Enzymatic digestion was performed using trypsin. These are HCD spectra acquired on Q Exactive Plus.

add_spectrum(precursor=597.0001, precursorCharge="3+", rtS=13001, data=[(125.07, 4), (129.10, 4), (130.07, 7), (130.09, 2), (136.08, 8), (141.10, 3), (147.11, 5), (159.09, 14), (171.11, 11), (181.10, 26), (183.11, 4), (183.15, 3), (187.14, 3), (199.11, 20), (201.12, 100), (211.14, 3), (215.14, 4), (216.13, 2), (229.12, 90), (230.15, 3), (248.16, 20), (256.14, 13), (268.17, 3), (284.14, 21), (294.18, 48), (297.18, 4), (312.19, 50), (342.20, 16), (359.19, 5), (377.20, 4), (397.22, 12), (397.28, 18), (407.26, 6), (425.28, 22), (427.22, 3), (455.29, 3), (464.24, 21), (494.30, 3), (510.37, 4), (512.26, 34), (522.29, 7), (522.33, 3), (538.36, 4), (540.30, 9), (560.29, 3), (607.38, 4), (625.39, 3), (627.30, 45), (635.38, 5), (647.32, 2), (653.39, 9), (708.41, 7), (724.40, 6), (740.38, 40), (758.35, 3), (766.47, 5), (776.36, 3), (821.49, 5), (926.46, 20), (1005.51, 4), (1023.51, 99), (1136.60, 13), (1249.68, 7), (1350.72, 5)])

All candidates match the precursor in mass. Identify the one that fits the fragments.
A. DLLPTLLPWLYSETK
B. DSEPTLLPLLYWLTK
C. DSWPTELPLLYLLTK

Answer: A, DLLPTLLPWLYSETK.

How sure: 0.99
Labelled peaks:
ion	m/z
y1+	147.11
y2+	248.16
y3+	377.20
y4+	464.24
y5+	627.30
y6+	740.38
y7+	926.46
y8+	1023.51
y8++	512.26
y9+	1136.60
y10+	1249.68
y11+	1350.72
y12++	724.40
b2+	229.12
b3+	342.20
b5+	540.30
b6+	653.39
b7+	766.47
y1-H2O+	129.10
y1-NH3+	130.09
y2-H2O+	230.15
y3-H2O+	359.19
y8-H2O+	1005.51
y9-NH3++	560.29
b5-H2O+	522.29
b6-H2O+	635.38
a2+	201.12
a6+	625.39
int(PT-CO)	171.11
int(PT-H2O)	181.10
int(LP-CO)	183.15
int(TL-CO)	187.14
int(PT)	199.11
int(LP)	211.14
int(TL)	215.14
int(PW-CO)	256.14
int(PW)	284.14
int(LPT-H2O)	294.18
int(LPT)	312.19
int(LPW)	397.22
int(LLPT)	425.28
int(PTLLP)	522.33
int(PWLYS)	647.32
int(PTLLPW)	708.41
int(PWLYSE)	776.36
immonium Y	136.08
immonium W	159.09